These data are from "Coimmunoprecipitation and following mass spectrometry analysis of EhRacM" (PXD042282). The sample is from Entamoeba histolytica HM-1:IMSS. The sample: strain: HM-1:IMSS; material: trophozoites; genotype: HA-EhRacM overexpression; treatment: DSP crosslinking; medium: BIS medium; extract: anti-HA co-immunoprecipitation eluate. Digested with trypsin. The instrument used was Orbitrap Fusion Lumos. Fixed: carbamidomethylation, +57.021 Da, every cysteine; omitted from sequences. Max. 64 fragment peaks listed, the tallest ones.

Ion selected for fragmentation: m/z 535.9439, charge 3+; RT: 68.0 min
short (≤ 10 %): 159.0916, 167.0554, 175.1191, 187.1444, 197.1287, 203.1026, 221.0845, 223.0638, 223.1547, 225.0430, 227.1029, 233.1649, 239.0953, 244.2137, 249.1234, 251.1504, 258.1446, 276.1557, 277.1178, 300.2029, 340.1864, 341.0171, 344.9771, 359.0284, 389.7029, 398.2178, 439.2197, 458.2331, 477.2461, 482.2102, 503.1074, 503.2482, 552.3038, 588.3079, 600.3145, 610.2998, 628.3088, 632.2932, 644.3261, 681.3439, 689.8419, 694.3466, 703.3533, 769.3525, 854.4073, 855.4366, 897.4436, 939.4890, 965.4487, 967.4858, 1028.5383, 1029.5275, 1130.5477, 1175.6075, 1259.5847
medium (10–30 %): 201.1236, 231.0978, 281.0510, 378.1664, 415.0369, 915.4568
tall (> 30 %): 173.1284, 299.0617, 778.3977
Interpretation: SITEFLHPELYEK
ID confidence: 99%
Chemical formula: C75H112N16O23; Theoretical neutral mass: 1604.8086 Da; Intensity explained: 62%; Residues whose order the peaks leave open: S1-I2, T3-E4, E12-K13
Marked peaks: {"y2": 276.1557, "y3": 439.2197, "y4": 552.3038, "y5": 681.3439, "y6": 778.3977, "y6^2+": 389.7029, "y7": 915.4568, "y7^2+": 458.2331, "y8": 1028.5383, "y9": 1175.6075, "y9^2+": 588.3079, "y11^2+": 703.3533, "b2": 201.1236, "y2-H2O": 258.1446, "y7-H2O": 897.4436, "y11-H2O^2+": 694.3466, "a2": 173.1284, "internal TE-CO": 203.1026, "internal LH-CO": 223.1547, "internal PE": 227.1029, "internal TE": 231.0978, "internal EF-CO": 249.1234, "internal LH": 251.1504, "internal EF": 277.1178, "internal PEL": 340.1864, "internal TEF": 378.1664, "internal FLH": 398.2178, "internal LHPE": 477.2461, "internal PELY": 503.2482, "internal PELYE": 632.2932}